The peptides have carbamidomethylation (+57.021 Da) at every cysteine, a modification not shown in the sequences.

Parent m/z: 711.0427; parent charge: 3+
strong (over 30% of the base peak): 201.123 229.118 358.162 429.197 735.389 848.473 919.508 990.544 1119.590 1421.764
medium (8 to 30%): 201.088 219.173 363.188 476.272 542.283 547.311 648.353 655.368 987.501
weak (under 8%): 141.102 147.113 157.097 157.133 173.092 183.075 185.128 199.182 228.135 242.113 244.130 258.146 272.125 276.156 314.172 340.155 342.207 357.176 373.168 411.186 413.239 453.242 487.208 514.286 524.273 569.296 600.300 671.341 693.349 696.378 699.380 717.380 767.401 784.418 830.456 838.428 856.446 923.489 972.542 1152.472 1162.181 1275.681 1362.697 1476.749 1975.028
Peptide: DLEALLNSK(fo)EAALSTALSEK, probability 0.90
Molecular formula: C91H155N23O35 | Theoretical neutral mass: 2130.1056 Da | Precursor mass error: +0.3 ppm | Bonds covered: 17 of 19 | Protein: Prelamin-A/C (LMNA, P02545) | Organism: Homo sapiens
Peak identities: y7 at 735.389; a2 at 201.123; y8 at 848.473; y9 at 919.508; b4 at 429.197; y10 at 990.544; b2 at 229.118; b3 at 358.162; y11 at 1119.590; y6 at 648.353; b5 at 542.283; y3 at 363.188; b6 at 655.368; y4 at 476.272; y5 at 547.311; internal-EA at 201.088; internal-SK(fo) at 244.130; internal-LEA at 314.172; b4-H2O at 411.186; internal-LN at 228.135; y1 at 147.113; internal-AL at 185.128; b8 at 856.446; internal-AL-CO at 157.133; y2-H2O at 258.146; y7-H2O at 717.380; b8-H2O at 838.428; a5 at 514.286; b5-H2O at 524.273; y12 at 1275.681; y10-H2O at 972.542; y2 at 276.156; y3-H2O^2 at 173.092; internal-EA-H2O at 183.075; internal-EAA at 272.125; internal-K(fo)EA at 357.176; b3-H2O at 340.155; y14 at 1476.749; y8-H2O at 830.456

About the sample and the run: In terms of species, the sample is from Homo sapiens. FFPE kidney sections; glomeruli laser-microdissected, heat-extracted in Tris/zwittergent, reduced (TCEP), alkylated, trypsin/LysC digested; nanoLC C18 80-min gradient, DDA on Orbitrap Exploris 480 or Q Exactive HF. The sample: material: laser-microdissected glomeruli (FFPE kidney biopsy); clinical group: C3 glomerulonephritis. Proteolytic enzyme: trypsin.